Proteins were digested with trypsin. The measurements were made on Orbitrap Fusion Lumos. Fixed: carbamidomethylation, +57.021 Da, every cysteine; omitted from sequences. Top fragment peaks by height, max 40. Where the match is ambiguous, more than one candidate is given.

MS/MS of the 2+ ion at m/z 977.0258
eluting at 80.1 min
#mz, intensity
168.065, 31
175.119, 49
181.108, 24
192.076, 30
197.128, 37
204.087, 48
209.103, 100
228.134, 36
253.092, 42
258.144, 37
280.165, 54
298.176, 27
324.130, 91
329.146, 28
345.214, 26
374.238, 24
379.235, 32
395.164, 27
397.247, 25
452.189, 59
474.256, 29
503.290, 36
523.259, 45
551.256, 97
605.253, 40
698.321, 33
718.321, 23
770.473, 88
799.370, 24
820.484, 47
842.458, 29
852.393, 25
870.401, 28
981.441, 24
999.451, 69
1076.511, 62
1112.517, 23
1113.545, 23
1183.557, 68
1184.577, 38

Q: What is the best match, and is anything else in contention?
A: AHDAGVFTAELAPVTVVQK - 99%

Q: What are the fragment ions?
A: 374.238 -> y3 | 770.473 -> y7 | 209.103 -> b2 | 324.130 -> b3 | 395.164 -> b4 | 452.189 -> b5 | 551.256 -> b6 | 698.321 -> b7 | 799.370 -> b8 | 870.401 -> b9 | 999.451 -> b10 | 1112.517 -> b11 | 1183.557 -> b12 | 258.144 -> y2-NH3 | 852.393 -> b9-H2O | 981.441 -> b10-H2O | 181.108 -> a2 | 523.259 -> a6 | 197.128 -> PV internal | 228.134 -> VQ internal | 253.092 -> HD internal | 280.165 -> PVT-H2O internal | 298.176 -> PVT internal

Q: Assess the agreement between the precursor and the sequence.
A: Error +0.2 ppm vs. calculated m/z 977.0256.

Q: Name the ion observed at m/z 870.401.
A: At m/z 870.401: b9, corresponding to the first 9 residues (AHDAGVFTA), charge 1+.